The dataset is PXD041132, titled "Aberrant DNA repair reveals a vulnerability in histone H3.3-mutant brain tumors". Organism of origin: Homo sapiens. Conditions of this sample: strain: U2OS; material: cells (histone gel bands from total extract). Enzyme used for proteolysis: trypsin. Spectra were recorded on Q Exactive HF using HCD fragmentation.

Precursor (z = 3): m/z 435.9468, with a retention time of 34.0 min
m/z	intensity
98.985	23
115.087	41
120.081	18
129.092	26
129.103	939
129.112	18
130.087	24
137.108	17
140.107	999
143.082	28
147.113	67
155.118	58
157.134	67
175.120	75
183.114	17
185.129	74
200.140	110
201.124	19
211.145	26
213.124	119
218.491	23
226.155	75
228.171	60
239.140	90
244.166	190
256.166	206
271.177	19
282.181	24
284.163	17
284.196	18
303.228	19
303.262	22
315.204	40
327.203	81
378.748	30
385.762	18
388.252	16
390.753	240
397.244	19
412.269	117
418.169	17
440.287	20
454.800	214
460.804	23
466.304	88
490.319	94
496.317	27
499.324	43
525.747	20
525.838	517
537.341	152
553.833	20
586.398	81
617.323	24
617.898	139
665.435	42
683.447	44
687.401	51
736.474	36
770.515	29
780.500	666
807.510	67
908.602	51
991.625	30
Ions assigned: [(129.103, "y1-H2O"), (525.838, "y10(2+)"), (256.166, "b2"), (244.166, "y2"), (490.319, "y9(2+)"), (239.140, "b2-NH3"), (327.203, "b3"), (226.155, "y2-H2O"), (147.113, "y1"), (157.134, "a1"), (228.171, "a2"), (736.474, "y7-H2O"), (130.087, "y1-NH3"), (271.177, "int. AAK"), (284.163, "int. PSV")]
ID: K[Propionyl]AAKPSVPKVPK, probability 40%
Neutral mass: 1304.819 Da